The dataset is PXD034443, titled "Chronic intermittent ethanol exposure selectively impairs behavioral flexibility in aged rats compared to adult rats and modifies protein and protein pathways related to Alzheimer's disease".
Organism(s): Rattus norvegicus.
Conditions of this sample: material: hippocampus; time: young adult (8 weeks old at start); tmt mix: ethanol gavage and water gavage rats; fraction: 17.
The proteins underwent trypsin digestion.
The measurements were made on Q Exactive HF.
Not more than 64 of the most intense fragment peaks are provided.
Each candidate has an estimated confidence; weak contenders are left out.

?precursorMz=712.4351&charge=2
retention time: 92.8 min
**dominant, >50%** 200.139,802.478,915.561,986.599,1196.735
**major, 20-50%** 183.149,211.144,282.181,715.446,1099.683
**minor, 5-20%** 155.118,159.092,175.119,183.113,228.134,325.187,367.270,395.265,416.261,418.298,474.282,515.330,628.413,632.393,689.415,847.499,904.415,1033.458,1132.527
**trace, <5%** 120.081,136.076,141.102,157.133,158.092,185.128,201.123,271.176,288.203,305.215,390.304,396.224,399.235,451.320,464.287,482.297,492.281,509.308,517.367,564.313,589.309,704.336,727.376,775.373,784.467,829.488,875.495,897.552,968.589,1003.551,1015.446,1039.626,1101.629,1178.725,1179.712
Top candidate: NLPLALSSLVQLR - firm, 99%
PTMs: none
Formula: C64H114N18O18
Mass error: -0.1 ppm
Cleavages seen: 11 of 12
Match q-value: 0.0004
Organism: Rattus norvegicus
Stretches of unproven order: N1-L2
Assigned peaks: y1+ +R = 175.119, y2+ +L = 288.203, y3+ +Q = 416.261, y4+ +V = 515.330, y5+ +L = 628.413, y6+ +S = 715.446, y7+ +S = 802.478, y8+ +L = 915.561, y9+ +A = 986.599, y10+ +L = 1099.683, y11+ +P = 1196.735, b2+ +NL = 228.134, b3+ +P = 325.187, b5+ +LA = 509.308, y1-NH3+ = 158.092, y2-NH3+ = 271.176, y3-NH3+ = 399.235, y7-H2O+ = 784.467, y8-H2O+ = 897.552, y9-H2O+ = 968.589, y11-H2O+ = 1178.725, y11-NH3+ = 1179.712, b5-NH3+ = 492.281, a2+ = 200.139, internal LA-CO = 157.133, internal LS-H2O = 183.113, internal LP-CO = 183.149, internal LA = 185.128, internal LS = 201.123, internal LP = 211.144, internal PLA = 282.181, internal LPLA = 395.265, internal PLALS = 482.297